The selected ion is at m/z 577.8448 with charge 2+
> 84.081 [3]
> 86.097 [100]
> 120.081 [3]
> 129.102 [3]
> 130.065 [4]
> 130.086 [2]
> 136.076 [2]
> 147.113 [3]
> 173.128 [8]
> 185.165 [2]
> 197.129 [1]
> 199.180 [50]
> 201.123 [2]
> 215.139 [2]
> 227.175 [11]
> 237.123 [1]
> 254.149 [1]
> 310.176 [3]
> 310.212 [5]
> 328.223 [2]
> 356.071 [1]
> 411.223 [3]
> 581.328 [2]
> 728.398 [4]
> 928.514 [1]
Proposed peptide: IITVFGLTYK
ID confidence: near certain, 99%
Other contenders: n/a
PTMs: none; Calculated monoisotopic mass: 1153.6747 Da; Precursor error: +0.3 ppm; Backbone bonds with an ion: 7 of 9; Protein: Nucleotide sugar dehydrogenase family protein (BG04_3410, A0A0B6ADF6); Neutral mass: 1153.675 Da; Residues the ladder does not order: G6-L7
Peak annotations: imm(K-NH3) = 84.081, imm(L/I) = 86.097, imm(F) = 120.081, y(1)-H2O = 129.102, y(1)-NH3 = 130.086, imm(Y) = 136.076, y(1) = 147.113, internal TV-CO = 173.128, internal IT-H2O = 197.129, a(2) = 199.180, internal TV = 201.123, internal IT = 215.139, b(2) = 227.175, y(2) = 310.176, b(3)-H2O = 310.212, b(3) = 328.223, y(3) = 411.223, y(5) = 581.328, y(6) = 728.398, y(8) = 928.514

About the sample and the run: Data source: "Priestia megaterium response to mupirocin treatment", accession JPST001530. Sample from Priestia megaterium NBRC 15308 = ATCC 14581. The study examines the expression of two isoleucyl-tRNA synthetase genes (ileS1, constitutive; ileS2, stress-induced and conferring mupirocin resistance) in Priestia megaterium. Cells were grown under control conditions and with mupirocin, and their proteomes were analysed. The sample: strain: NBRC 15308 (ATCC 14581). Enzyme used for proteolysis: trypsin. For these measurements the instrument was Q Exactive.